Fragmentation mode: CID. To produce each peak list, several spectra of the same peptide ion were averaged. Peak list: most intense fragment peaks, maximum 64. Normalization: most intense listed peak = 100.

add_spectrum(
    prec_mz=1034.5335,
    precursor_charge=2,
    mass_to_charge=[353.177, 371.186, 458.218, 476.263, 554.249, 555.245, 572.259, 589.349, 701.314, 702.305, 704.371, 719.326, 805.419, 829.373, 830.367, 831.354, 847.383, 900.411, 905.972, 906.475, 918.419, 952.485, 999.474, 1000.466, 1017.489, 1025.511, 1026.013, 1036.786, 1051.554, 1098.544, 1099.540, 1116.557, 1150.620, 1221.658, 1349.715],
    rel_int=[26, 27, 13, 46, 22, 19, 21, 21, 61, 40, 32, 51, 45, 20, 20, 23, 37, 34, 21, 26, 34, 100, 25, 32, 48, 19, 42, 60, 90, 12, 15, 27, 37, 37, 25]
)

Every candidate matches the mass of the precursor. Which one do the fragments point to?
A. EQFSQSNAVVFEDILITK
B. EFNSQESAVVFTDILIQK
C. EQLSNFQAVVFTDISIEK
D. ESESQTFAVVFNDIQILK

C
The number of matched b and y ions is 1 for A, 0 for B, 18 for C and 0 for D.

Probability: 0.99
Explained peaks: 353.177 b3-H2O; 371.186 b3; 458.218 b4; 476.263 y4; 554.249 b5-H2O; 572.259 b5; 589.349 y5; 701.314 b6-H2O; 702.305 b6-NH3; 704.371 y6; 719.326 b6; 805.419 y7; 829.373 b7-H2O; 830.367 b7-H2O+i; 847.383 b7; 900.411 b8-H2O; 905.972 y16²⁺; 906.475 y16²⁺+i; 918.419 b8; 952.485 y8; 999.474 b9-H2O; 1000.466 b9-NH3; 1017.489 b9; 1025.511 precursor-H2O²⁺; 1026.013 precursor-NH3²⁺; 1051.554 y9; 1098.544 b10-H2O; 1099.540 b10-H2O+i; 1116.557 b10; 1150.620 y10; 1221.658 y11; 1349.715 y12